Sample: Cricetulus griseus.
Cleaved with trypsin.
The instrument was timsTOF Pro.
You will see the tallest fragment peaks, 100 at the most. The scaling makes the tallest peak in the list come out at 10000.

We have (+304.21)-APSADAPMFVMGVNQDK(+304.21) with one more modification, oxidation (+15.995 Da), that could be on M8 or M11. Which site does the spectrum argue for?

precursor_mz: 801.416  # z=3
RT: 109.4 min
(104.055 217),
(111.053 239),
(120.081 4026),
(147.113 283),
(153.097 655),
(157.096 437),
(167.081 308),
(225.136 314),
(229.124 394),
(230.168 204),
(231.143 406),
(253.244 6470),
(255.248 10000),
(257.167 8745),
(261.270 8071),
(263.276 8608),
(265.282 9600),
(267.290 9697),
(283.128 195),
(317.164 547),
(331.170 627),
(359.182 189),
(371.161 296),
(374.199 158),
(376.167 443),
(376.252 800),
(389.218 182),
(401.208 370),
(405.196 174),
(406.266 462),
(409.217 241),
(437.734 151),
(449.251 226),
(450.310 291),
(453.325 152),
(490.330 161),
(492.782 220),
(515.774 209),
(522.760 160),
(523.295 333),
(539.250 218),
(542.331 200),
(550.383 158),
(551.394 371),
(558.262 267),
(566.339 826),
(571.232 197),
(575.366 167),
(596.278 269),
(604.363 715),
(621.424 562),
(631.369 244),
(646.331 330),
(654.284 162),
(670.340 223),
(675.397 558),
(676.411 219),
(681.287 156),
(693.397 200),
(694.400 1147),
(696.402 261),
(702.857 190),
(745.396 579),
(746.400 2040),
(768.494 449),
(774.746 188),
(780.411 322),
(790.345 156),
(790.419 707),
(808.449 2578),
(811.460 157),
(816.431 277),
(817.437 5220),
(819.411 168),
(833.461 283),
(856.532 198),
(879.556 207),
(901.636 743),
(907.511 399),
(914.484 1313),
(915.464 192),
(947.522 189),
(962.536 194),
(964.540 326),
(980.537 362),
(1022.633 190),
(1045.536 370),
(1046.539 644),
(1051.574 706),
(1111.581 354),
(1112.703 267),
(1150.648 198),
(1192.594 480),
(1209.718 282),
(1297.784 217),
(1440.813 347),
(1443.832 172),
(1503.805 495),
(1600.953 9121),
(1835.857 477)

The site turns out to be M11: (+304.21)-APSADAPMFVM(+15.99)GVNQDK(+304.21). Ion(s) b8 at 1045.536, y7 at 1111.581 and b9 at 1192.594: match for M11, no match for M8.

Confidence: 0.99
Fragment ions:
immonium M: 104.06
immonium F: 120.08
b1: 376.25
b3-H2O: 542.33
y2: 566.34
b4: 631.37
y3: 694.40
b5: 746.40
y4: 808.45
b6: 817.44
y5: 907.51
b7: 914.48
y6-NH3: 947.52
y6: 964.54
b8: 1045.54
y7: 1111.58
b9: 1192.59